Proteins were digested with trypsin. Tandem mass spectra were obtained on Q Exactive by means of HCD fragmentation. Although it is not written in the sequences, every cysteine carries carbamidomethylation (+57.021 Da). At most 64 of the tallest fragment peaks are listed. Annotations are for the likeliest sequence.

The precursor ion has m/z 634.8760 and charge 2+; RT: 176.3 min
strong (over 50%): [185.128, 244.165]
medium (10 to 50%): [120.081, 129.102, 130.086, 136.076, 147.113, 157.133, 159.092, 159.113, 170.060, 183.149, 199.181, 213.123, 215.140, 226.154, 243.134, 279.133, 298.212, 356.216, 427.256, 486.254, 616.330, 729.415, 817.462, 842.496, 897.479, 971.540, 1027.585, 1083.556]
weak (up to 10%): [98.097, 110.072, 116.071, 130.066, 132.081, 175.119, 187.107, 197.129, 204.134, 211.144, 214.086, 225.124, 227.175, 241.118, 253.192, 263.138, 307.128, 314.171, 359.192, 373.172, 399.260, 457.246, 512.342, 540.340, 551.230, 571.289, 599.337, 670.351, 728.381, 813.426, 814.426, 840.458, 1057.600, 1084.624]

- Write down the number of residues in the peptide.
  Number of residues: 12.

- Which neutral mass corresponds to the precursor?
  Using (m/z − 1.00728) × 2, the mass is 1267.737 Da.

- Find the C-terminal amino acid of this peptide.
  Lysine, symbol K.

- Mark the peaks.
  147.11 is y1 +K, 244.17 is y2 +P, 359.19 is y3 +D, 616.33 is y6 +GSL, 729.42 is y7 +L, 842.50 is y8 +I, 971.54 is y9 +E, 1084.62 is y10 +I, 185.13 is b2 +AL, 298.21 is b3 +I, 427.26 is b4 +E, 540.34 is b5 +I, 129.10 is y1-H2O, 130.09 is y1-NH3, 226.15 is y2-H2O, 157.13 is a2, 399.26 is a4, 512.34 is a5, 199.18 is int LI-CO, 215.14 is int IE-CO, 225.12 is int IE-H2O, 227.18 is int LI, 243.13 is int IE, 356.22 is int LIE, 373.17 is int GSLD

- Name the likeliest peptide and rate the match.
  ALIEILGSLDPK
Probability correct: 99%